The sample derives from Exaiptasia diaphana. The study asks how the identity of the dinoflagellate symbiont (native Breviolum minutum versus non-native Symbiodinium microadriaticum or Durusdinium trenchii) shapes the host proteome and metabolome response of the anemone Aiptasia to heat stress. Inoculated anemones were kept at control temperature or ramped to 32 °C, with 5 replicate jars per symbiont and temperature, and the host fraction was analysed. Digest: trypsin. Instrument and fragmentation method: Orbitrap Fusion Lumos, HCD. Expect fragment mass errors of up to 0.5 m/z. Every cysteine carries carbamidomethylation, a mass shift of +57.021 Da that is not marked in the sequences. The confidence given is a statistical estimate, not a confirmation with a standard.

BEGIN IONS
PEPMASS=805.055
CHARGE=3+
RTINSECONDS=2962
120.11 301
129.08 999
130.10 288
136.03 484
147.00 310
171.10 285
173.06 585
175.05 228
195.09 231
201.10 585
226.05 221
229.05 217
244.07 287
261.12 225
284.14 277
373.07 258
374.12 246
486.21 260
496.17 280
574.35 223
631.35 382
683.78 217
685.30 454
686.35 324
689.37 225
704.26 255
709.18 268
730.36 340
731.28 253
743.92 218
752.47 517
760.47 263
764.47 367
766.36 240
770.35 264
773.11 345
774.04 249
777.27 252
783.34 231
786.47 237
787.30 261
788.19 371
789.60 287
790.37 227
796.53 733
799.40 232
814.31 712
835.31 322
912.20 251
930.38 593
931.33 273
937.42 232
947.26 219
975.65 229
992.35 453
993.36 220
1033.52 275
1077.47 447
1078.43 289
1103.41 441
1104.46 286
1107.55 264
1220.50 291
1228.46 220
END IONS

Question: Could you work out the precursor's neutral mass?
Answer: In daltons, 2412.143, from (m/z − 1.00728) × 3.

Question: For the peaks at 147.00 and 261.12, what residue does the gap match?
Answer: gap=114.12; residue=asparagine (N); residue mass=114.04

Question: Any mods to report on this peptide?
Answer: Negative.

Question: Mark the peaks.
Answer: [(129.08, "y1-18"), (173.06, "a2"), (201.10, "b2"), (136.03, "imm(Y)"), (1077.47, "b18^2"), (1103.41, "y9"), (631.35, "y5"), (730.36, "y6"), (835.31, "b7"), (147.00, "y1"), (120.11, "imm(F)"), (244.07, "y2-17"), (1104.46, "y9 iso1"), (1033.52, "y17^2"), (486.21, "y4-17"), (704.26, "b12-18^2"), (912.20, "y15^2"), (261.12, "y2"), (689.37, "y17^3 or b6-17"), (574.35, "b10^2")]

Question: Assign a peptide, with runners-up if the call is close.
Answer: VTFDKDEPNTYDEEVKEINK, near certain

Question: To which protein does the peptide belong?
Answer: Sodium/potassium-transporting ATPase subunit beta (A0A913XFG6), residues 99 to 118.